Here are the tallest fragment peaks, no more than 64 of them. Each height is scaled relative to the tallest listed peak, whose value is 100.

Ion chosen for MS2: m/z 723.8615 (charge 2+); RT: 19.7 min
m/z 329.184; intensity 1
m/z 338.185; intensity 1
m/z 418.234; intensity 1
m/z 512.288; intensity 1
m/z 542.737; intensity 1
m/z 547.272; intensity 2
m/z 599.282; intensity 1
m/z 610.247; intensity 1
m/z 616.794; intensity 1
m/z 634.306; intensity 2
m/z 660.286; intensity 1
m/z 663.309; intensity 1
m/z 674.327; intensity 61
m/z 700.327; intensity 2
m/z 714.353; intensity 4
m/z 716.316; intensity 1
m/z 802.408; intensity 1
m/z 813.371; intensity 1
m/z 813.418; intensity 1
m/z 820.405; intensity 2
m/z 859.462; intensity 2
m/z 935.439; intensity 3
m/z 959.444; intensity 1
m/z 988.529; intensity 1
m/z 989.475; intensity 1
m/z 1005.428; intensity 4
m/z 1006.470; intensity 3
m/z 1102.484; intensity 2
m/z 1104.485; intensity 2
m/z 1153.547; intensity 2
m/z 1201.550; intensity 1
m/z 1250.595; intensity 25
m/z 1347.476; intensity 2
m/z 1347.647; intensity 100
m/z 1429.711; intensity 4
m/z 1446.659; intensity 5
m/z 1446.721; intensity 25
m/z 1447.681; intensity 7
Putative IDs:
1) VPPFADSVSEGDVK, 99%
Calculated monoisotopic mass: 1445.7038 Da
Explained intensity: 85%
Bonds covered: 11 of 13
Observed mass: 1445.708 Da
Order not fixed by the main ion series: G11-D12, V13-K14
Marked peaks:
m/z 329.184; intensity 1; assignment unknown
m/z 338.185; intensity 1; assignment unknown
m/z 418.234; intensity 1; assignment y4
m/z 512.288; intensity 1; assignment b5
m/z 542.737; intensity 1; assignment unknown
m/z 547.272; intensity 2; assignment y5
m/z 599.282; intensity 1; assignment unknown
m/z 610.247; intensity 1; assignment unknown
m/z 616.794; intensity 1; assignment y12-H2O²⁺
m/z 634.306; intensity 2; assignment y6
m/z 660.286; intensity 1; assignment unknown
m/z 663.309; intensity 1; assignment unknown
m/z 674.327; intensity 61; assignment y13²⁺
m/z 700.327; intensity 2; assignment unknown
m/z 714.353; intensity 4; assignment b7
m/z 716.316; intensity 1; assignment unknown
m/z 802.408; intensity 1; assignment y8-H2O
m/z 813.371; intensity 1; assignment unknown
m/z 813.418; intensity 1; assignment b8
m/z 820.405; intensity 2; assignment y8
m/z 859.462; intensity 2; assignment unknown
m/z 935.439; intensity 3; assignment y9
m/z 959.444; intensity 1; assignment unknown
m/z 988.529; intensity 1; assignment unknown
m/z 989.475; intensity 1; assignment unknown
m/z 1005.428; intensity 4; assignment unknown
m/z 1006.470; intensity 3; assignment y10
m/z 1102.484; intensity 2; assignment unknown
m/z 1104.485; intensity 2; assignment unknown
m/z 1153.547; intensity 2; assignment y11
m/z 1201.550; intensity 1; assignment b12
m/z 1250.595; intensity 25; assignment y12
m/z 1347.476; intensity 2; assignment unknown
m/z 1347.647; intensity 100; assignment y13
m/z 1429.711; intensity 4; assignment unknown
m/z 1446.659; intensity 5; assignment unknown
m/z 1446.721; intensity 25; assignment precursor
m/z 1447.681; intensity 7; assignment unknown

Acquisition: Digestion enzyme: trypsin. Instrument: timsTOF Pro.